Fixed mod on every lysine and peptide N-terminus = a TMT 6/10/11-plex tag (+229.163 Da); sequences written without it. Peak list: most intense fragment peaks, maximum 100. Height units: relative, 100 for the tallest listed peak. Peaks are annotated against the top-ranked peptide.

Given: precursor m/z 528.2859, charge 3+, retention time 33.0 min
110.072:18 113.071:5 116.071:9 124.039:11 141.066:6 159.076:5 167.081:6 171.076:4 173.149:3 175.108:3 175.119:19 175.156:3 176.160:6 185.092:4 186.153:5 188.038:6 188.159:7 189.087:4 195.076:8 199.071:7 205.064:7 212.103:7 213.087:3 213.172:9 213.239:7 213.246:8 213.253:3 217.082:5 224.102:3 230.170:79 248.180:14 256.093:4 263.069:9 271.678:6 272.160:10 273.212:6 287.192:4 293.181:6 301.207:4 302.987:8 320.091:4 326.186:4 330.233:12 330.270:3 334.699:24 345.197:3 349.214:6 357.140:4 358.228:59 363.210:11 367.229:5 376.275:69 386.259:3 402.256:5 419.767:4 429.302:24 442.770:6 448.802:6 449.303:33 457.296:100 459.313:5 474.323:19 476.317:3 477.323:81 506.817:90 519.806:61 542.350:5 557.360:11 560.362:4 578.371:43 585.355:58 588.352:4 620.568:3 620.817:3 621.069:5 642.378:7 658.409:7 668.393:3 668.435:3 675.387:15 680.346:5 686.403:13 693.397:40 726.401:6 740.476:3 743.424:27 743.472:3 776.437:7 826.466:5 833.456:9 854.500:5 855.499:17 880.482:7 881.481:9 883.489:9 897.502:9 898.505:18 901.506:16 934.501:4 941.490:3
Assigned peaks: y(1) +K = 376.275, y(2) +T = 477.323, y(3) +T = 578.371, y(4) +D = 693.397, b(1) +G = 287.192, b(2) +A = 358.228, b(3) +V = 457.296, b(4) +Q = 585.355, b(5) +T = 686.403, b(6) +G = 743.424, y(2)-H2O = 459.313, y(3)-H2O = 560.362, y(4)-H2O = 675.387, y(5)-CH4SO = 776.437, y(6)-CH4SO = 833.456, y(7)-CH4SO = 934.501, b(5)-H2O = 668.393, b(6)-NH3 = 726.401, b(7)-CH4SO = 826.466, b(8)-CH4SO = 941.490, a(2) = 330.233, a(3) = 429.302, a(4) = 557.360, a(5) = 658.409, internal TG-H2O = 141.066, internal TG = 159.076, internal DT-CO = 189.087, internal DT-H2O = 199.071, internal GM(ox) = 205.064, internal DT = 217.082, internal M(ox)D = 263.069, internal GM(ox)D = 320.091, intact tag = 230.170
Best candidate: GAVQTGM(ox)DTTK
Posterior probability: 99%
Formula: C60[13C]8H117N15[15N]2O23S
Share of listed intensity explained: 53%
Neutral mass: 1581.836 Da
Order not shown by the fragments: none

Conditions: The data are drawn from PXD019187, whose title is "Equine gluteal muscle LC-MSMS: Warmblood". Sample organism: Equus caballus. The sample: strain: Warmblood; material: gluteus medius muscle; mixed groups: myofibrillar myopathy and control horses in one TMT10 set; extract: RIPA buffer protein extract, tryptic peptides. Digestion protease: trypsin. The experiment used Q Exactive HF as its mass spectrometer.